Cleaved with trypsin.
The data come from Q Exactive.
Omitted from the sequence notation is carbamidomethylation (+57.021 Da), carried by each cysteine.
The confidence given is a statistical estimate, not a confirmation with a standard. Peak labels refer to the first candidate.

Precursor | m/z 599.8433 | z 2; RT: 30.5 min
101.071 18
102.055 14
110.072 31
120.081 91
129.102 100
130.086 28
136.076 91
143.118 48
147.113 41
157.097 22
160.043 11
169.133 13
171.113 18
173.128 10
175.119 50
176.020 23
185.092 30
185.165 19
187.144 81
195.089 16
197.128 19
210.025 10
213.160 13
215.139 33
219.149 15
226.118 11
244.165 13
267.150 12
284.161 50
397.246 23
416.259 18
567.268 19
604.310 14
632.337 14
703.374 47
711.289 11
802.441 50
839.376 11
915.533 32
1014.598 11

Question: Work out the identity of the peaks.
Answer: 157.097 [a2], 175.119 [y1], 185.092 [b2], 284.161 [b3], 397.246 [b4], 416.259 [y4], 632.337 [y6], 703.374 [y7], 802.441 [y8], 915.533 [y9], 1014.598 [y10]

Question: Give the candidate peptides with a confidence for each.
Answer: SPVLVATDVAAR (confidence 99%)

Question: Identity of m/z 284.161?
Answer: Peak at m/z 284.161, assigned b3: the first 3 residues (SPV), charge 1+.

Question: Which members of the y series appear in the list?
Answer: y1, y4, y6, y7, y8, y9 and y10.

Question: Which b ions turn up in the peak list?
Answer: b2, b3 and b4.

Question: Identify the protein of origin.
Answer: ATP-dependent RNA helicase-like protein DB10 (P46942, Nicotiana sylvestris), residues 440 to 451 (other genes whose proteins hold it: 4).